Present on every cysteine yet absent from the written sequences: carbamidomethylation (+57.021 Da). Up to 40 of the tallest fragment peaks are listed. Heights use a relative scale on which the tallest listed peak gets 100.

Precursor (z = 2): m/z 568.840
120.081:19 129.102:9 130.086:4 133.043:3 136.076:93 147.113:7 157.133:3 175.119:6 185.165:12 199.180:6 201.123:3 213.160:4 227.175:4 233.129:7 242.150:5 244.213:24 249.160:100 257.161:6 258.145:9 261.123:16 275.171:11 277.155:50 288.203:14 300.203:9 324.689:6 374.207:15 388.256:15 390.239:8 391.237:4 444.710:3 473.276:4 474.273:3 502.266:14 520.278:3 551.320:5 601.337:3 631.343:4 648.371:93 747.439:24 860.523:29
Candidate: YIIVPYLQK
Est. probability: 99%
Other possibilities: none
Modified residues: none; Molecular formula: C57H89N11O13; Calculated monoisotopic mass: 1135.6641 Da; Cleavages seen: 7 of 8; From protein: tyrosine--tRNA ligase (EHI_009240, C4LZ12); Residues: 276-284; Species: Entamoeba histolytica; Precursor neutral mass: 1135.665 Da; Residues the ladder does not order: Y1-I2
Ions assigned:
y1 147.11
y2 275.17
y3 388.26
y4 551.32
y5 648.37
y5^2 324.69
y6 747.44
y7 860.52
b2 277.16
b3 390.24
y1-18 129.10
y1-17 130.09
y2-18 257.16
y2-17 258.15
y5-17 631.34
a2 249.16
IV-28 internal 185.17
II-28 internal 199.18
IV internal 213.16
II internal 227.18
PY-28 internal 233.13
LQ internal 242.15
PY internal 261.12
PYL internal 374.21
IVPY internal 473.28
PYLQ internal 502.27
imm. Y 136.08

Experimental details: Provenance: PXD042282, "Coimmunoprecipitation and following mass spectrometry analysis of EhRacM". Sample origin: Entamoeba histolytica HM-1:IMSS. Conditions of this sample: strain: HM-1:IMSS; material: trophozoites; genotype: empty vector (pEhEx-HA mock); treatment: DSP crosslinking; medium: BIS medium; extract: anti-HA co-immunoprecipitation eluate. Protease: trypsin. Instrument: Orbitrap Fusion Lumos.